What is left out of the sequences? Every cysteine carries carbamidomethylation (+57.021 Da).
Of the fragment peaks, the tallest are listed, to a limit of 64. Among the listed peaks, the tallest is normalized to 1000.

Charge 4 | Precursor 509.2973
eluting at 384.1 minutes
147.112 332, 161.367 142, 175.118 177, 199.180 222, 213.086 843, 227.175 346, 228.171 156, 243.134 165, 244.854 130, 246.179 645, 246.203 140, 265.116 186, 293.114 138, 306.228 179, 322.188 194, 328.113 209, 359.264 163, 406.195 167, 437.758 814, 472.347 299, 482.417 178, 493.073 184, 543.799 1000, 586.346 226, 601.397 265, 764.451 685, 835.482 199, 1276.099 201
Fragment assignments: 147.112 -> y1+; 199.180 -> internal II-CO; 213.086 -> internal DP; 227.175 -> internal II; 228.171 -> y2-H2O+; 243.134 -> internal EI; 246.179 -> y2+; 265.116 -> internal YE-CO; 293.114 -> internal YE; 328.113 -> internal DPD; 359.264 -> y3+; 406.195 -> internal YEI; 437.758 -> b8++; 472.347 -> y4+; 543.799 -> b10++; 764.451 -> y6+; 835.482 -> y7+
Peptide call: KPIIHVADPDIAYEILVK (confidence 0.99)
Modified residues: none; Elemental formula: C96H156N22O26; Theoretical neutral mass: 2033.1561 Da; Precursor error: +2.0 ppm; Matched intensity: 77%; Cleavages seen: 8 of 17; Neutral mass: 2033.160 Da

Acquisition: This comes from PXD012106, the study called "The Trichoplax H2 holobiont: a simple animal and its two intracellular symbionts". The sample derives from Trichoplax sp. H2. Recorded for this sample: material: whole animals. The digest was prepared with trypsin. Instrument: Q Exactive (fragmentation by HCD).